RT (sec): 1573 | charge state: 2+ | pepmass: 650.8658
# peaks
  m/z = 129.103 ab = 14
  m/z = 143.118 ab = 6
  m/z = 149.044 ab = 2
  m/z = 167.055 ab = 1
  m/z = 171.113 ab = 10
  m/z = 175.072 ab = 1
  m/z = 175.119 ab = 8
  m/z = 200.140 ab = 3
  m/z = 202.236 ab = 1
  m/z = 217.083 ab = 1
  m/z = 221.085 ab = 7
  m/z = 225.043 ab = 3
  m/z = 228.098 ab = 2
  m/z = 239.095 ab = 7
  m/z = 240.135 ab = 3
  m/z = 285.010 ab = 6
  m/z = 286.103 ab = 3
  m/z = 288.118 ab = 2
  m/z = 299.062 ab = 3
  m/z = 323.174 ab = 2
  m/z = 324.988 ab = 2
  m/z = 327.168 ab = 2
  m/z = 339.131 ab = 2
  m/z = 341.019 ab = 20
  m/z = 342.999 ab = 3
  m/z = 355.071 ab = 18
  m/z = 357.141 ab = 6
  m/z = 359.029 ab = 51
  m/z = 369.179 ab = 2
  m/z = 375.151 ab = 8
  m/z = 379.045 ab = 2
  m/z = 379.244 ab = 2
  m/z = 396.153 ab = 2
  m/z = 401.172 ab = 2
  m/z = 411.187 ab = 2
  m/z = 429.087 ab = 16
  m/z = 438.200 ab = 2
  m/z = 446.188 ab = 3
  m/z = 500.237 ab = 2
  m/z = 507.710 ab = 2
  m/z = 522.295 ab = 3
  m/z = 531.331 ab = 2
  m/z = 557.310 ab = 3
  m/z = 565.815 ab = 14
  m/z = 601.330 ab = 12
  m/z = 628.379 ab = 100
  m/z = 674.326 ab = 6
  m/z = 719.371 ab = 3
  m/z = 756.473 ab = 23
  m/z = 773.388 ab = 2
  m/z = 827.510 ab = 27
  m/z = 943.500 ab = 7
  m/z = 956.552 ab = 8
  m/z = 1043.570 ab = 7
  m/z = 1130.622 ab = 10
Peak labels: y1 = 175.119 | y5 = 531.331 | y6 = 628.379 | y7 = 756.473 | y8 = 827.510 | y9 = 956.552 | y10 = 1043.570 | y10²⁺ = 522.295 | y11 = 1130.622 | y11²⁺ = 565.815 | y12²⁺ = 601.330 | b2 = 171.113 | b3-H2O = 240.135 | b4-H2O = 327.168 | a2 = 143.118 | int. SS = 175.072 | int. AK = 200.140 | int. SE = 217.083 | int. SEA = 288.118 | int. ASSE = 375.151
Match: VASSEAKPAATIR
Confidence: 99%
Calculated monoisotopic mass: 1299.7147 Da; Error: +1.8 ppm; Protein's organism: Homo sapiens; Order not fixed by the main ion series: A9-I12

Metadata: The sample under study is from Homo sapiens. Fragment ions were generated by HCD.